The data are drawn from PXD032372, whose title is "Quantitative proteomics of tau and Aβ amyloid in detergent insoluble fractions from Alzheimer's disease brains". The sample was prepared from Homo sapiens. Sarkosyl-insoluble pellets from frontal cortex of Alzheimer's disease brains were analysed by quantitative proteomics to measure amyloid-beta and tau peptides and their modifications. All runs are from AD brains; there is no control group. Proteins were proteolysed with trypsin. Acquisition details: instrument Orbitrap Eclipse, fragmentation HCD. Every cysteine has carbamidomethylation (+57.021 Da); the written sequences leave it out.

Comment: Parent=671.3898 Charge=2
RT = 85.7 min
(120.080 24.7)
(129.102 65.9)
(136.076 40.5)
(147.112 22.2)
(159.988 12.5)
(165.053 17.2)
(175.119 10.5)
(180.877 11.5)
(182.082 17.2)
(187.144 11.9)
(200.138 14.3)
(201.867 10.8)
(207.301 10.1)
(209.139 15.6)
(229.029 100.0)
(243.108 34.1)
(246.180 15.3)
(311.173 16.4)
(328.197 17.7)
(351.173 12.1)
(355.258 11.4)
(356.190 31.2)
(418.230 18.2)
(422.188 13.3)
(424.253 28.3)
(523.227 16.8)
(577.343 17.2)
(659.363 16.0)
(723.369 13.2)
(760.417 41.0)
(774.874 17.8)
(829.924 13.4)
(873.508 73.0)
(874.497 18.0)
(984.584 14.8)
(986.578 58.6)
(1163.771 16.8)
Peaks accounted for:
ion	m/z
y1 +K	147.112
y2 +V	246.180
y4 +GD	418.230
y6 +LQ	659.363
y7 +T	760.417
y8 +L	873.508
y9 +L	986.578
b3 +GAN	243.108
b4 +L	356.190
y1-H2O	129.102
a4	328.197
Assignment: GANLLLTLQGDVK
Confidence in the match: high, 99%
Next best: none found
Mods: none
Molecular formula: C59H104N16O19
Monoisotopic mass: 1340.7664 Da
Error: -1.0 ppm
Bond coverage: 8 of 12
Protein: Mitogen-activated protein kinase kinase kinase kinase 2 (MAP4K2, Q12851)
Observed mass: 1340.765 Da
Residues the ladder does not order: G1-N3, L8-Q9, G10-D11